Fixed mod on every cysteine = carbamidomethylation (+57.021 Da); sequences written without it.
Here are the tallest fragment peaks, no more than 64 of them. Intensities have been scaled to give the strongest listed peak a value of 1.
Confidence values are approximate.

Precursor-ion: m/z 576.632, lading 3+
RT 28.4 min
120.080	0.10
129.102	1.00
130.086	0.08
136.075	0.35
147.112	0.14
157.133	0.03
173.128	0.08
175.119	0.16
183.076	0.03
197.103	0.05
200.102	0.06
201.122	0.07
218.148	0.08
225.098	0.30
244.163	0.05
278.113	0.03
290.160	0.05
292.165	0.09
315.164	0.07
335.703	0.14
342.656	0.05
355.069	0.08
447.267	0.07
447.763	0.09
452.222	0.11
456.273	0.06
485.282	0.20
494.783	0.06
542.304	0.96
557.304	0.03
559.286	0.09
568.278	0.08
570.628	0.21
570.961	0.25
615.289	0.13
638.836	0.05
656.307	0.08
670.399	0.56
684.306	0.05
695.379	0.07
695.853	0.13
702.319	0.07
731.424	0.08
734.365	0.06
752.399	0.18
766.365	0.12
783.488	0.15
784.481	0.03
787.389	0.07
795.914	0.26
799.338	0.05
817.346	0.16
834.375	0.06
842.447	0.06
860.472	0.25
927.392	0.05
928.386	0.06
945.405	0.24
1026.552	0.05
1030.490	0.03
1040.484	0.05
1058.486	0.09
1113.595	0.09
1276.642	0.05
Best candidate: HSINYSDQIKGPVNR 0.99
Modifications: none
Elemental formula: C74H118N24O24
Theoretical neutral mass: 1726.8751 Da
Explained intensity: 65%
Precursor neutral mass: 1726.874 Da
Residues the ladder does not order: P12-N14
Annotation: 175.12 = y1; 485.28 = y4; 542.30 = y5; 670.40 = y6; 335.70 = y6²⁺; 783.49 = y7; 456.27 = y8²⁺; 1113.60 = y10; 557.30 = y10²⁺; 638.84 = y11²⁺; 695.85 = y12²⁺; 752.40 = y13²⁺; 795.91 = y14²⁺; 225.10 = b2; 452.22 = b4; 615.29 = b5; 702.32 = b6; 817.35 = b7; 945.41 = b8; 1058.49 = b9; 447.76 = y8-NH3²⁺; 684.31 = b6-H2O; 342.66 = b6-H2O²⁺; 799.34 = b7-H2O; 927.39 = b8-H2O; 928.39 = b8-NH3; 1040.48 = b9-H2O; 197.10 = a2; 1030.49 = a9; 570.63 = p-H2O³⁺; 570.96 = p-NH3³⁺; 173.13 = internal-SI-CO; 201.12 = internal-SI; 278.11 = internal-NY; 315.16 = internal-SIN; 136.08 = imm Y

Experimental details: organism=Nasonia vitripennis. Proteolysis was carried out with trypsin. Mass spectrometer used: Q Exactive HF.